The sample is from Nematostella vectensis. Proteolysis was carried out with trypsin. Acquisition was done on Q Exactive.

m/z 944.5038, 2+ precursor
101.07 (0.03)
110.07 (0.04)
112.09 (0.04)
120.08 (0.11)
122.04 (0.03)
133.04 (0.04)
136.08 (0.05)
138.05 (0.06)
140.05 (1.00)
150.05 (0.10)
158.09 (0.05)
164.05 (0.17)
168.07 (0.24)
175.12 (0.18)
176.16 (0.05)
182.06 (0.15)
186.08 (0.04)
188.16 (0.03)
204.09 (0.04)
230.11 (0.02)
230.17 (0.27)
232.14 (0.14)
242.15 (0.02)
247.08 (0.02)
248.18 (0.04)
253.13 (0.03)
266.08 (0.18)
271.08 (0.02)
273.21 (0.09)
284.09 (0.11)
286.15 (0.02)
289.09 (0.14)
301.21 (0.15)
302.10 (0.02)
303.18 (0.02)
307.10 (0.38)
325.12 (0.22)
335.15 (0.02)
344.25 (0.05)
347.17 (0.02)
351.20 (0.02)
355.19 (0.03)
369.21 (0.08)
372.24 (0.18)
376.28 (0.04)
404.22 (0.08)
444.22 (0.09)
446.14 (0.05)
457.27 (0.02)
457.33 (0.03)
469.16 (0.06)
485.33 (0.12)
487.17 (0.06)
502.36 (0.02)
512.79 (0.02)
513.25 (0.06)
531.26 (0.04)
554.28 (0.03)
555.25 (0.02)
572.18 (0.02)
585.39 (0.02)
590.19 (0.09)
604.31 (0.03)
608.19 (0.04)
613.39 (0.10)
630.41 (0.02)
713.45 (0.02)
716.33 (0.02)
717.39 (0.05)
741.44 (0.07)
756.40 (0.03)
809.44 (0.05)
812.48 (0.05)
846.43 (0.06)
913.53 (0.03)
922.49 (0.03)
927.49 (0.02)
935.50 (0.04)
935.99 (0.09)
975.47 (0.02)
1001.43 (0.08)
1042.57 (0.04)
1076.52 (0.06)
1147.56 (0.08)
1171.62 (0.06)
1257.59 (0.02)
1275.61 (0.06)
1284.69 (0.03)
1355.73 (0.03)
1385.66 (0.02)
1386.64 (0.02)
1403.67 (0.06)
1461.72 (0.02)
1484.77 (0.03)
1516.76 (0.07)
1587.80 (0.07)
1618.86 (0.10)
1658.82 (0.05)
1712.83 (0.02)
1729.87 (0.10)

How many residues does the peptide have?
The peptide is 15 residues long.

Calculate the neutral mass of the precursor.
1886.993 Da [(m/z − 1.00728) × 2].

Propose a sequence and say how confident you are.
[TMT6plex]-AALQQATEELAETQR
Reliability: 99%

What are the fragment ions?
101.07,imm Q
112.09,imm R-17
158.09,y1-17
175.12,y1
230.17,intact tag
273.21,a1
286.15,y2-17
301.21,b1
303.18,y2
344.25,a2
372.24,b2
404.22,y3
457.33,a3
485.33,b3
585.39,a4
604.31,y5
613.39,b4
713.45,a5
717.39,y6
741.44,b5
812.48,b6
846.43,y7
913.53,b7
935.50,p-18^2+
935.99,p-17^2+
975.47,y8
1042.57,b8
1076.52,y9
1147.56,y10
1171.62,b9
1257.59,y11-18
1275.61,y11
1284.69,b10
1355.73,b11
1385.66,y12-18
1386.64,y12-17
1403.67,y12
1484.77,b12
1516.76,y13
1587.80,y14

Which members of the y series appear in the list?
y1, y2, y3, y5, y6, y7, y8, y9, y10, y11, y12, y13 and y14.

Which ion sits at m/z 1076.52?
m/z 1076.52 is due to y9, that is, the last 9 residues (TEELAETQR), charge 1+.